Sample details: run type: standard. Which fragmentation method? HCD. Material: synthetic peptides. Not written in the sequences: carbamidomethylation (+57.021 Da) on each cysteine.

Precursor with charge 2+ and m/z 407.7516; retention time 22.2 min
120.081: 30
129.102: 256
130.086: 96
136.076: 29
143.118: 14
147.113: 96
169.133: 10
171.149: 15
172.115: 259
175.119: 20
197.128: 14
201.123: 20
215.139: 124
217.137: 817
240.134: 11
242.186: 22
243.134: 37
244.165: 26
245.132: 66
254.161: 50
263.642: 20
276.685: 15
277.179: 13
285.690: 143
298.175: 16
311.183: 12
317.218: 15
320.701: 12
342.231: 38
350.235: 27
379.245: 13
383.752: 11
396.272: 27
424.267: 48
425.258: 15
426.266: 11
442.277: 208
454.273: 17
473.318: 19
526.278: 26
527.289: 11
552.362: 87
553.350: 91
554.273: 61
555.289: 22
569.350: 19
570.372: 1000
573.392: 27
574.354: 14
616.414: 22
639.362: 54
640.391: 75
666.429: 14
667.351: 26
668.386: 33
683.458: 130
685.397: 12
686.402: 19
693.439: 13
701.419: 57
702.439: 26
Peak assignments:
147.113 y1 +K
317.218 y3 +GL
473.318 y4 +R
570.372 y5 +P
285.690 y5²⁺
683.458 y6 +L
342.231 y6²⁺
245.132 b2 +ML
668.386 b6
129.102 y1-H2O
130.086 y1-NH3
242.186 y2-H2O
553.350 y5-NH3
277.179 y5-NH3²⁺
666.429 y6-NH3
217.137 a2
640.391 a6
254.161 int. PR
311.183 int. PRG
424.267 int. LPRG
Sequence: MLPRGLK [confident, 98%]
Modifications: none
Formula: C36H67N11O8S
Matched intensity: 67%
Cleavages seen: 5 of 6
Precursor neutral mass: 813.489 Da
Order not fixed by the main ion series: G5-L6